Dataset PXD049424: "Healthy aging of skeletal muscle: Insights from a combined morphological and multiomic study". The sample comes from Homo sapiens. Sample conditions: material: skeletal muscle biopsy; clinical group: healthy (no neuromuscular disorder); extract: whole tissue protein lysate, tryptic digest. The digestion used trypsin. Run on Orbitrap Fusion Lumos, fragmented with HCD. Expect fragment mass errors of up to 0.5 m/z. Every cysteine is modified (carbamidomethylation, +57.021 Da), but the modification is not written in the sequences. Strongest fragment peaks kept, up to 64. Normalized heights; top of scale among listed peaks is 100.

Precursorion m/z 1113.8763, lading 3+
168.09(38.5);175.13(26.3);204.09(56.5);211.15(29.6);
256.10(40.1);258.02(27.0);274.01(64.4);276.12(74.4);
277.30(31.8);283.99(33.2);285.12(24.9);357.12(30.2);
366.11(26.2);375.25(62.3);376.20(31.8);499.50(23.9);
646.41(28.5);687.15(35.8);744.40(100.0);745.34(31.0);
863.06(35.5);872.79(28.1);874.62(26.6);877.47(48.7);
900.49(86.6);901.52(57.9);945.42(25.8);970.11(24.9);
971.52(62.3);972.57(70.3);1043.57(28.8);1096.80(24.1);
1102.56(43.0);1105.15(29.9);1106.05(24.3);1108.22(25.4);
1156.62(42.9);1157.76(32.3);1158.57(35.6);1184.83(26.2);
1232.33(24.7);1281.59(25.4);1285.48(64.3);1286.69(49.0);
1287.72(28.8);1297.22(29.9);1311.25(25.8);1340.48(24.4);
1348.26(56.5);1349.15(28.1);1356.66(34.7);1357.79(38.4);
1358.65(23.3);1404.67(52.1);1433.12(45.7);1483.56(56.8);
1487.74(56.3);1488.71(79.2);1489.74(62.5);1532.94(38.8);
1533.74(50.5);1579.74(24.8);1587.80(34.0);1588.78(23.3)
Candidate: FKVTGLTEGN[+0.9840]EYEFHVMAENAAGVGPASGISR [0.30]; else FKVTGLTEGNEYEFHVMAEN[+0.9840]AAGVGPASGISR [0.15]; else FKVTGLTEGNEYEFHVMAENAAGVGPASGISR picked at isotope +1 [0.15]; else another sequence or form [0.40]
Annotated peaks (first sequence):
175.13	y1
276.12	b2
375.25	y3 or b3
646.41	b6
744.40	y8
745.34	y8 iso1
877.47	b15++
900.49	y10
901.52	y10 iso1
970.11	b28+++
971.52	y11
1108.22	precursor-H2O+++
1156.62	y13
1157.76	y13 iso1
1184.83	b21++
1232.33	y24++
1297.22	y25++
1356.66	y15
1433.12	y28++
1483.56	y29++ or b29++
1487.74	y16
1532.94	y30++